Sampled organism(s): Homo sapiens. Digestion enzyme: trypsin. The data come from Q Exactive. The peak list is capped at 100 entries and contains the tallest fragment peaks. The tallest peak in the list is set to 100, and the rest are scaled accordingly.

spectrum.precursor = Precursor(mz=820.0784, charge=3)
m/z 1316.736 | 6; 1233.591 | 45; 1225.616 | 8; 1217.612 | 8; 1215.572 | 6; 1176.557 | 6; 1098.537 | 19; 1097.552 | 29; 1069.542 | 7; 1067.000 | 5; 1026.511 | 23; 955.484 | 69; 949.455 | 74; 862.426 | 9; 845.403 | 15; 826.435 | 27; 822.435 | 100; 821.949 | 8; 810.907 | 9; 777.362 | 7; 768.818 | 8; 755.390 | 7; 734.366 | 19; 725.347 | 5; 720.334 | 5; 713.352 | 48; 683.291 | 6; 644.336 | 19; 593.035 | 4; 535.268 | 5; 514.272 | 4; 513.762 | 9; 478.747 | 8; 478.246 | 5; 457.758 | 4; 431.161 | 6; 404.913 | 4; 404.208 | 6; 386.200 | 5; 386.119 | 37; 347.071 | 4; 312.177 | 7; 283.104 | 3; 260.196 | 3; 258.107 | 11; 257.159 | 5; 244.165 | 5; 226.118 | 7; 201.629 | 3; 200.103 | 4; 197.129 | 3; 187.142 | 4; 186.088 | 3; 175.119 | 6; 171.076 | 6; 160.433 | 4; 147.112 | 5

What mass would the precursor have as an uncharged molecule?
2457.213 Da, where the mass equals 3 times (m/z − 1.00728).

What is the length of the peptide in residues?
22 residues long.

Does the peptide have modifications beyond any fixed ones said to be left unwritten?
Negative.

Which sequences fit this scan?
RALENELEAAQGNLSQTTQEQK 0.99

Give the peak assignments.
949.455  y8
955.484  b8
713.352  b6
1233.591  y11
1097.552  b10
826.435  b7
1026.511  b9
734.366  y6
845.403  y7-NH3
258.107  internal QE
862.426  y7
513.762  b9 2+
1225.616  b11
755.390  b14 2+
404.208  y3
147.112  y1
386.200  y3-H2O
257.159  y2-H2O
478.246  b8 2+
514.272  y4-H2O
200.103  internal AQ
186.088  internal QG

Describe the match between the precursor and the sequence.
Calc. m/z 820.0771, error +1.5 ppm.

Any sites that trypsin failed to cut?
Yes; the enzyme missed 1, after R1.

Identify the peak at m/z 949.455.
m/z 949.455 is assigned as y8, that is, the last 8 residues (SQTTQEQK), charge 1+.

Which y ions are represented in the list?
y1, y3, y6, y7, y8 and y11.